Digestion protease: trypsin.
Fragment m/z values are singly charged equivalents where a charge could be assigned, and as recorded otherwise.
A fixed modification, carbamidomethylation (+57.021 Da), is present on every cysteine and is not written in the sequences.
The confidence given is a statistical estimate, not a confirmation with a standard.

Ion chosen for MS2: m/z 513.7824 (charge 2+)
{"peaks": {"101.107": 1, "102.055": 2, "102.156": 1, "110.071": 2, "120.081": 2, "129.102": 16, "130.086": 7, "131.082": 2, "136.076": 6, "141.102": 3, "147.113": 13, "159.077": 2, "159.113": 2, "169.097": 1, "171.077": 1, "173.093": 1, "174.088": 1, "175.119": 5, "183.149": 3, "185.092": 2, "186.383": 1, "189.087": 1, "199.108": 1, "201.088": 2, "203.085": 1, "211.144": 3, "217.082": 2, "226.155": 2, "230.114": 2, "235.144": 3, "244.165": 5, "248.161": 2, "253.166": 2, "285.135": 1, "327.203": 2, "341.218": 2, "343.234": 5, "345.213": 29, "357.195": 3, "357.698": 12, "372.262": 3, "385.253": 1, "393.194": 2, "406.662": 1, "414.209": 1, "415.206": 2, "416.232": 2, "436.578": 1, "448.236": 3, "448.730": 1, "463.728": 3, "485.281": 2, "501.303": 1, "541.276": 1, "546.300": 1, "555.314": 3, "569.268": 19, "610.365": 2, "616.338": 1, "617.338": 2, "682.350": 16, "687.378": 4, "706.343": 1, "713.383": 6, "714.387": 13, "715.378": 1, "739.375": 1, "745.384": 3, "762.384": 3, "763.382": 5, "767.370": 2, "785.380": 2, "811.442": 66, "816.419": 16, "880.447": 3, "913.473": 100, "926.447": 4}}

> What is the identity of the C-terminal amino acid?
K, lysine.

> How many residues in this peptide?
Length: 9 residues.

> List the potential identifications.
1) IPAERDPTK (99%)

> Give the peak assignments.
Imm-K 101.107
Imm-E 102.055
y1-H2O 129.102
y1-NH3 130.086
int PA-CO 141.102
y1 147.113
int PA 169.097
int AE-CO 173.093
a2 183.149
int PT 199.108
int AE 201.088
b2 211.144
y2 248.161
y3-H2O 327.203
y3 345.213
y8-H2O 2+ 448.236
y8-NH3 2+ 448.730
int PAERD 569.268
y5 616.338
b6 682.350
y6 745.384
b7-NH3 762.384
y7 816.419
b8 880.447
y8 913.473

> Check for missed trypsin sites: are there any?
1, C-terminal to R5.